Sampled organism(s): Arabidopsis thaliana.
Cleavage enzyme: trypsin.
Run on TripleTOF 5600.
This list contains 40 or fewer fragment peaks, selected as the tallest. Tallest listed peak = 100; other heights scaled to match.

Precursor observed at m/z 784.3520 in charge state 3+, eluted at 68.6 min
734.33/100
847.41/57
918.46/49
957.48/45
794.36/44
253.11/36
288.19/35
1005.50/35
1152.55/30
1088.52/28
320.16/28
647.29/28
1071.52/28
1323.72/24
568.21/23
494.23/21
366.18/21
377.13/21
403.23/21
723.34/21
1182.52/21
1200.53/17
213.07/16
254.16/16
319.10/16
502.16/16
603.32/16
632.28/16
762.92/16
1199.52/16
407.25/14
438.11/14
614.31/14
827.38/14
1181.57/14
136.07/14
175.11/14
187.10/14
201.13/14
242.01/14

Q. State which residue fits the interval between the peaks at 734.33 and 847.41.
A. Here the gap is 113.08, a match for leucine or isoleucine (L/I) with its residue mass of 113.08.

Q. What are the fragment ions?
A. [(403.23, "y3"), (647.29, "y5"), (734.33, "y6"), (847.41, "y7"), (918.46, "y8"), (1005.50, "y9"), (366.18, "b3"), (723.34, "b6"), (794.36, "b7"), (1199.52, "b10"), (494.23, "y9-H2O²⁺"), (1088.52, "y10-CH4SO"), (632.28, "y11-NH3²⁺"), (1182.52, "b10-NH3"), (1200.53, "b10 isotope")]

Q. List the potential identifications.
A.
1. DHILEDAYNQM[Oxidation]SALSEDDLR [99%]

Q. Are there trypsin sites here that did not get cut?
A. No site was missed.

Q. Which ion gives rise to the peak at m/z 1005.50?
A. You are looking at y9 at m/z 1005.50, which corresponds to the last 9 residues (SALSEDDLR), charge 1+.